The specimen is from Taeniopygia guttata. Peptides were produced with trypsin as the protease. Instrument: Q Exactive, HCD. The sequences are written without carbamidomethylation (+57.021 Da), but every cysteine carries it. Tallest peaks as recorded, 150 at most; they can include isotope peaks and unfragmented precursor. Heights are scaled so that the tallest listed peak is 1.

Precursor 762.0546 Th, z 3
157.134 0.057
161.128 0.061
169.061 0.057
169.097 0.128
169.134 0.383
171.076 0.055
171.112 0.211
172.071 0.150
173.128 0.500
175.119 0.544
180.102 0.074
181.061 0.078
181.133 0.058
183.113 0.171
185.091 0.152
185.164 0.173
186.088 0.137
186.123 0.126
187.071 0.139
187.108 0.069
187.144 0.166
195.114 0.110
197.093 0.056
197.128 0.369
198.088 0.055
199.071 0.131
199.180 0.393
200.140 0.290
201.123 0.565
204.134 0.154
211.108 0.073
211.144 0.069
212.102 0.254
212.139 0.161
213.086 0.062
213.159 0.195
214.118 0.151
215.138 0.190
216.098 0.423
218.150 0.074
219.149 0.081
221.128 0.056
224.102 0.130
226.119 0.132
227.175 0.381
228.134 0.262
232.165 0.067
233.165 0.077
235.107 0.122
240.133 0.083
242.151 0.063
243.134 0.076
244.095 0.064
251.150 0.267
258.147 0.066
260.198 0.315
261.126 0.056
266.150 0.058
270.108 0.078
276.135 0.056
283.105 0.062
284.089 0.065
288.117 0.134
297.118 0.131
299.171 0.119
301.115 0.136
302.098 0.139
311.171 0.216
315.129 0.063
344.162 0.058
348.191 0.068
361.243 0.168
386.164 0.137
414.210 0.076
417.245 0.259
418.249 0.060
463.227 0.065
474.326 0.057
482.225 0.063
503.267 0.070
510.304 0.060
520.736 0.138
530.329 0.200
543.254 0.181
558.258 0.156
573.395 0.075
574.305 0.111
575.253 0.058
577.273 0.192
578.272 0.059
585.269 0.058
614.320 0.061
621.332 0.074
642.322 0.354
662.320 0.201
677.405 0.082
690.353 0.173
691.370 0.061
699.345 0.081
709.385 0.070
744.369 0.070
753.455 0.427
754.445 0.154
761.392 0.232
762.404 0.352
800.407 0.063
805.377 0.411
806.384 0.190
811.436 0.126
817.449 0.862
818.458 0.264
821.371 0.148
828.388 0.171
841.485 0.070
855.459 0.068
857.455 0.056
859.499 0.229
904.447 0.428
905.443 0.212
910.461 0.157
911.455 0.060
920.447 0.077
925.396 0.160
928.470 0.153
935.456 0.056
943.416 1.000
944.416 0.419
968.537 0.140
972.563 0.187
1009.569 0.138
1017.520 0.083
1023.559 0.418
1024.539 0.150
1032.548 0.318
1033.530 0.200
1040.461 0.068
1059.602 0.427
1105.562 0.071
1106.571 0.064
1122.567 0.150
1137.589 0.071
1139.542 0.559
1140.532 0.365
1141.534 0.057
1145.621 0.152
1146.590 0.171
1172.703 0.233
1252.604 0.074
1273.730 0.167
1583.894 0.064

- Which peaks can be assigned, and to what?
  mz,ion
943.416,b8
817.449,y7
1139.542,b10
753.455,y7-CH4SO
944.416,b8 13C
642.322,b5
1032.548,y9
260.198,y2
251.150,b2
818.458,y7 13C
311.171,y5 2+
543.254,b4
828.388,b7
925.396,b8-H2O
558.258,internal-PVM(+15.99)VD
928.470,y8-NH3
1145.621,y10
968.537,y9-CH4SO
302.098,internal-GED
520.736,b9 2+
1017.520,y18 2+
699.345,b6
414.210,b3
621.332,y5
1252.604,b11
1040.461,b9
284.089,internal-GED-H2O
800.407,y7-NH3
344.162,internal-PVM(+15.99)

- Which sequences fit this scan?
  #1 HLYEVGEDPVLSQPVM(+15.99)VDLK - high

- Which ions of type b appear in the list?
  b2, b3, b4, b5, b6, b7, b8, b9, b10 and b11.

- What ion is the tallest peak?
  m/z 943.416 = b8; the first 8 residues (HLYEVGED), charge 1+.

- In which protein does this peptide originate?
  Alpha-mannosidase (MAN2B2, H0ZIJ5), residues 926 to 945.